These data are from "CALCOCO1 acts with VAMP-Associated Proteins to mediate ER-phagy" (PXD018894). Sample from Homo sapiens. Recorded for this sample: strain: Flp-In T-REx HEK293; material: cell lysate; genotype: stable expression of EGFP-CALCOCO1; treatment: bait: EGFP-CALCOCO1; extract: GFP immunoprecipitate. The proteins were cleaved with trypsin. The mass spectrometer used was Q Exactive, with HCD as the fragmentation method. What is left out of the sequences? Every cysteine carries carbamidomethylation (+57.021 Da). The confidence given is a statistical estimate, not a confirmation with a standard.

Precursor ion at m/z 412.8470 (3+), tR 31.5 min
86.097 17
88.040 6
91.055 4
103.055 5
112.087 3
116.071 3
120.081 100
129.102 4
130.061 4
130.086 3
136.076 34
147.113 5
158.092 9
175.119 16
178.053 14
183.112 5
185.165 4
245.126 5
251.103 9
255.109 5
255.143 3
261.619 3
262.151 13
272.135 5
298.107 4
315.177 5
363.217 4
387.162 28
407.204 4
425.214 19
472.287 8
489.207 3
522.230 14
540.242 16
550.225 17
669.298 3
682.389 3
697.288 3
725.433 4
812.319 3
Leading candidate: DRDYFDYSR - 0.99
Mods: none
Formula: C54H73N15O19
Error: -1.2 ppm
Explained intensity: 76%
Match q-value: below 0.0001
Residues whose order the peaks leave open: D1-R2
Interpreted peaks:
86.097 17 none
88.040 6 a1
91.055 4 none
103.055 5 none
112.087 3 imm R-NH3
116.071 3 none
120.081 100 imm F
129.102 4 none
130.061 4 none
130.086 3 none
136.076 34 imm Y
147.113 5 none
158.092 9 y1-NH3
175.119 16 y1
178.053 14 none
183.112 5 none
185.165 4 none
245.126 5 y2-NH3
251.103 9 internal YS
255.109 5 b2-NH3
255.143 3 none
261.619 3 y4-H2O 2+
262.151 13 y2
272.135 5 b2
298.107 4 none
315.177 5 none
363.217 4 none
387.162 28 b3
407.204 4 y3-H2O
425.214 19 y3
472.287 8 none
489.207 3 none
522.230 14 y4-H2O
540.242 16 y4
550.225 17 b4
669.298 3 y5-H2O
682.389 3 none
697.288 3 b5
725.433 4 none
812.319 3 b6